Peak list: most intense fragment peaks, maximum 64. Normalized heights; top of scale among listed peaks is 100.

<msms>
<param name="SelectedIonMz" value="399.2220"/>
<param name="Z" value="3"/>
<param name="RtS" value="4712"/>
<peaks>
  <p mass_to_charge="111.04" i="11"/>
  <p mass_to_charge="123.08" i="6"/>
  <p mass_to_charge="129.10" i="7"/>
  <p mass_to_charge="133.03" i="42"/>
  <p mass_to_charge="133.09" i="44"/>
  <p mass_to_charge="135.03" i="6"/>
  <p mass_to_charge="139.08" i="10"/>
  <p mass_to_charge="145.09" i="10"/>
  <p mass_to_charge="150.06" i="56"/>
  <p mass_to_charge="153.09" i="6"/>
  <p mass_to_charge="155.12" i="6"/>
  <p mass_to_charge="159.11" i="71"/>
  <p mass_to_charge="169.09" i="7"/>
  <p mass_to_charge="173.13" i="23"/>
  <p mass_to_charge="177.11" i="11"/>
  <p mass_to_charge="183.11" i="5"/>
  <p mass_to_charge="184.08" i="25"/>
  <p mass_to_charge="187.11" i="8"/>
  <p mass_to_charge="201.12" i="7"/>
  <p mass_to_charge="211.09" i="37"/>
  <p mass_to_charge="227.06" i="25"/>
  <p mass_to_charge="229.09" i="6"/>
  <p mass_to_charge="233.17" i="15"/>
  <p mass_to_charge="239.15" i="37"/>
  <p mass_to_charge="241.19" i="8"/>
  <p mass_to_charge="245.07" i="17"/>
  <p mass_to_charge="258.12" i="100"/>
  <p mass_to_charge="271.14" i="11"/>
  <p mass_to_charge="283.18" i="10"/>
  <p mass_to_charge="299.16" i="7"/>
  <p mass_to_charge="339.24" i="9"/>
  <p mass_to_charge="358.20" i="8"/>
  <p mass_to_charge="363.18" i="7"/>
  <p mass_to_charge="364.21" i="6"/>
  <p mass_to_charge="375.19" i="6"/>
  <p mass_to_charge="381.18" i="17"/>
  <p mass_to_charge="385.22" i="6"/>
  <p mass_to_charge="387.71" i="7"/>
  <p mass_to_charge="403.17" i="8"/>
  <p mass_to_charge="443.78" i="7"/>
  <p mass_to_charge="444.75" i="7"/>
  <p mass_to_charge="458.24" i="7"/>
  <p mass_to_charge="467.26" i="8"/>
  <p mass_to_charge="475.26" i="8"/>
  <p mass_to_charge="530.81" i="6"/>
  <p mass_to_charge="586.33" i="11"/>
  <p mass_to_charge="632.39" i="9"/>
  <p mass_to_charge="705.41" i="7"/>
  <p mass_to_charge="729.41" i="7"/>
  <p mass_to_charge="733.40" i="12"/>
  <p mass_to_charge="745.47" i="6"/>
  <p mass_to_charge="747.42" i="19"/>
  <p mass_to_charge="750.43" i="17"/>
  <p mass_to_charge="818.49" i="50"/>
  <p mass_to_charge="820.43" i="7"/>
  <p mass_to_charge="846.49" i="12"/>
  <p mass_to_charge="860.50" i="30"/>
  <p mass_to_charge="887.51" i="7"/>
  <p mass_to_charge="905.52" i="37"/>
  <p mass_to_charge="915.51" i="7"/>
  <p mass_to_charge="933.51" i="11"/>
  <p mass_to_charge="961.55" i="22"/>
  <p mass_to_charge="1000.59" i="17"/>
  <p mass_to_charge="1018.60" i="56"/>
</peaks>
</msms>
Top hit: SVDRKFISLM
Confidence: 99%
Modifications: none
Elemental formula: C53H90N14O15S
Calculated monoisotopic mass: 1194.6431 Da
Cleavages seen: 7 of 9
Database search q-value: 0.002
Organism: Homo sapiens
Measured neutral mass: 1194.644 Da
Peak labels:
150.06 y(1)
187.11 b(2)
458.24 b(4)
586.33 b(5)
733.40 b(6)
846.49 b(7)
933.51 b(8)
467.26 b(8)++
358.20 b(6)-H2O++
915.51 b(8)-H2O
159.11 a(2)
705.41 a(6)
818.49 a(7)
905.52 a(8)

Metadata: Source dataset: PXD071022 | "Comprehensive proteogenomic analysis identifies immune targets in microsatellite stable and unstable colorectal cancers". In terms of species, the sample is from Homo sapiens. No enzymatic digestion preceded the measurement of these peptides. Spectra from Orbitrap Ascend.